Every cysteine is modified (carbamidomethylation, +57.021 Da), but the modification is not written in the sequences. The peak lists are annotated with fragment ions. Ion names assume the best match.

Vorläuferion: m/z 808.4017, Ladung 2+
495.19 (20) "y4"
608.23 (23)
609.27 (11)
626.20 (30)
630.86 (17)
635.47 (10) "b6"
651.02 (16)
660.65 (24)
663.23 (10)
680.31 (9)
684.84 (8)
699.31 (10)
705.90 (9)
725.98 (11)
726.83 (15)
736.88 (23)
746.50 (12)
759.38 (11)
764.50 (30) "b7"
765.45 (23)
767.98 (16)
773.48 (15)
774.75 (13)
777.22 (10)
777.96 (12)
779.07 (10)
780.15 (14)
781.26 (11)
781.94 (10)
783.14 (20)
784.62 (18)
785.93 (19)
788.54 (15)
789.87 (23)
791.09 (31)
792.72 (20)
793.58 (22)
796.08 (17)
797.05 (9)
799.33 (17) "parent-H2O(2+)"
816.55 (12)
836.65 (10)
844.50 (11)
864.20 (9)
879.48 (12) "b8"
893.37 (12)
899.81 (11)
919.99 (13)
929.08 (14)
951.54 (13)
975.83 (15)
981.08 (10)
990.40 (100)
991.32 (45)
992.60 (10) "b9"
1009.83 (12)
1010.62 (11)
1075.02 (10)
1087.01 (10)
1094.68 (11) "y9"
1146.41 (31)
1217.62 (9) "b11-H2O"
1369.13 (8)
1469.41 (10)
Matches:
1. VTSAYLQ[Deamidated]DIENAYK (40%)

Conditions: Enzymatic digestion was performed using trypsin. Dissociation method: CID. Fragment tolerance: 0.5 m/z.